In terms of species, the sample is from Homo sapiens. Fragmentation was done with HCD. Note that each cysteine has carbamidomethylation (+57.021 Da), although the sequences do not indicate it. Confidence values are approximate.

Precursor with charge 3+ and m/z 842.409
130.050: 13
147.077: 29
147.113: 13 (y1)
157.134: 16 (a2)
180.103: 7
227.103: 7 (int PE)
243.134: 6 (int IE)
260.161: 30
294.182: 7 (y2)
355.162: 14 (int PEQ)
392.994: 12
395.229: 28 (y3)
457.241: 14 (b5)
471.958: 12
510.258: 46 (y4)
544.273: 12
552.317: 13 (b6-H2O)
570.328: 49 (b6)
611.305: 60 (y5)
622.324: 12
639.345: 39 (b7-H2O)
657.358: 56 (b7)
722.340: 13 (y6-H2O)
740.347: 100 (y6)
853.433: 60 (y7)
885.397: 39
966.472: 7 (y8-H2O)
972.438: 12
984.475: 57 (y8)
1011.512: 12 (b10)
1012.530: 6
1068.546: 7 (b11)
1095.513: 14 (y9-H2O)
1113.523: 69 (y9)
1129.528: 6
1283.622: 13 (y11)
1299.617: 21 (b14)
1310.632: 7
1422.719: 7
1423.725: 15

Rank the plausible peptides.
1. AIGSQLSPEQGSSGIEMLETDTFK 0.99

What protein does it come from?
Trafficking protein particle complex subunit 4 (TRAPPC4, Q9Y296), residues 120 to 143.